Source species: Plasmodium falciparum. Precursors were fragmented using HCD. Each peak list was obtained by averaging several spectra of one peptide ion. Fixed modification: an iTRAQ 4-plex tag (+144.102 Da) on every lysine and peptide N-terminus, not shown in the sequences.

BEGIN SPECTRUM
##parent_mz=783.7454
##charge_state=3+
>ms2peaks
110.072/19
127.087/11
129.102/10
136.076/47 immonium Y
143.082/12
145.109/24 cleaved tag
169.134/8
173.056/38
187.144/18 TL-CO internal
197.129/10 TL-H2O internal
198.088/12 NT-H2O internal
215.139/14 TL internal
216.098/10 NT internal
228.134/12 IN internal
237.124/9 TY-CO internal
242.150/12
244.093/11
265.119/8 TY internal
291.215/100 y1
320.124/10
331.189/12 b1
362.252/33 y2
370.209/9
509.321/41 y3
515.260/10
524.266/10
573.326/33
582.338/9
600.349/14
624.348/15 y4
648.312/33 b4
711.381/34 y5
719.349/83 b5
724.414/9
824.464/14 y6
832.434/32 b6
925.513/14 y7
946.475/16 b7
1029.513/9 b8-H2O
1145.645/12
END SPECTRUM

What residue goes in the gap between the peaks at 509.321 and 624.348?
The spacing of 115.027 matches aspartate (D), whose residue mass is 115.027.

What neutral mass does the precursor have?
The calculation (m/z − 1.00728) × 3 returns 2348.214 Da.

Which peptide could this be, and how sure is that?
{"WTSEAINTYTLTLSDFAK": 0.99}

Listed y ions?
y1, y2, y3, y4, y5, y6 and y7.

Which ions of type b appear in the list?
b1, b4, b5, b6 and b7.

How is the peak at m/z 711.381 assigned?
The peak at m/z 711.381 is y5: the last 5 residues (SDFAK), charge 1+.